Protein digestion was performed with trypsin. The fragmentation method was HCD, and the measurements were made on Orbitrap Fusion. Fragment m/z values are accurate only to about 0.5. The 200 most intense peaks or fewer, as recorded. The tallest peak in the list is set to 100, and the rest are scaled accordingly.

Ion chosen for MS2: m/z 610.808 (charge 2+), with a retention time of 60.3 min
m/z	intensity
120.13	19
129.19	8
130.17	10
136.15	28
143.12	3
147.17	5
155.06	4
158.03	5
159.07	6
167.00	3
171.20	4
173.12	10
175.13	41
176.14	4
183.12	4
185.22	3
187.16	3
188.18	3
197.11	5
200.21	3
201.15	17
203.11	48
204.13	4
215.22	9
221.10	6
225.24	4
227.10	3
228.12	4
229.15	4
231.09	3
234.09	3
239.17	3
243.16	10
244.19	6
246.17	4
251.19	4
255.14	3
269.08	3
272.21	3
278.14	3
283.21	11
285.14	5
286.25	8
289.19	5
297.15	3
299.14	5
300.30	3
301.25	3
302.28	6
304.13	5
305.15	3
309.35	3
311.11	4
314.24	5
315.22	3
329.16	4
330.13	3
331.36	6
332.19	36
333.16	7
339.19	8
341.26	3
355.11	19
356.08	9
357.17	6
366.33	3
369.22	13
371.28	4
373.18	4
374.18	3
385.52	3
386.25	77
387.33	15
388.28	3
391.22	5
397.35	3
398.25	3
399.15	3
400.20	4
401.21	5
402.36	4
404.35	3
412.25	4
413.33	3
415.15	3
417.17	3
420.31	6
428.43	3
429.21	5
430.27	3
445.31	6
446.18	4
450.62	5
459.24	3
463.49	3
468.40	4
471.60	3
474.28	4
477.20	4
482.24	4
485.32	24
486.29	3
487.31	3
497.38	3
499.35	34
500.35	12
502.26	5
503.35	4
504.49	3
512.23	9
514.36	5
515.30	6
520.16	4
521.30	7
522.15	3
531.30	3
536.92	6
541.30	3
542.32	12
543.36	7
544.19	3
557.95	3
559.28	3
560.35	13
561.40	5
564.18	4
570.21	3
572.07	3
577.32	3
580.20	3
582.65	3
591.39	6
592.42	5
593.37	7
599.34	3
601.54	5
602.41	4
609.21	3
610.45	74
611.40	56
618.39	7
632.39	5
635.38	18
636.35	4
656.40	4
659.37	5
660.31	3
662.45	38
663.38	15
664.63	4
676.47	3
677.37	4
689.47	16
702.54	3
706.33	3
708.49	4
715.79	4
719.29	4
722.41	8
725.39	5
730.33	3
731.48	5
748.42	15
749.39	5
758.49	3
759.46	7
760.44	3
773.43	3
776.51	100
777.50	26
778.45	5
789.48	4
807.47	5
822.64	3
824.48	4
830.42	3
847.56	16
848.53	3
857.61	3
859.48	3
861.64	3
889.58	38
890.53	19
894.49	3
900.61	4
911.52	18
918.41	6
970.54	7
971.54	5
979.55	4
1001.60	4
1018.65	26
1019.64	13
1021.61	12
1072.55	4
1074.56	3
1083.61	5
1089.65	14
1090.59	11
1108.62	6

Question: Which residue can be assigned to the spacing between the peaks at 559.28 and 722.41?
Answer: Observed difference: 163.13. Matching residue: tyrosine (Y). Residue mass: 163.06.

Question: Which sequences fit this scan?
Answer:
- MAELNYIPNR (prob. 0.99)

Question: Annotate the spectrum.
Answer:
136.15 imm. Y
175.13 y1 or a2
203.11 b2
289.19 y2
332.19 b3
369.22 y3-NH3
386.25 y3
387.33 y3 13C
499.35 y4
500.35 y4 13C
541.30 b5-H2O
542.32 b5-NH3
559.28 b5
662.45 y5
663.38 y5 13C
722.41 b6
776.51 y6
777.50 y6 13C
889.58 y7
890.53 y7 13C
1018.65 y8
1019.64 y8 13C
1089.65 y9
1090.59 y9 13C

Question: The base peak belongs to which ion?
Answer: The ion at m/z 776.51 is y6, corresponding to the last 6 residues (NYIPNR), charge 1+.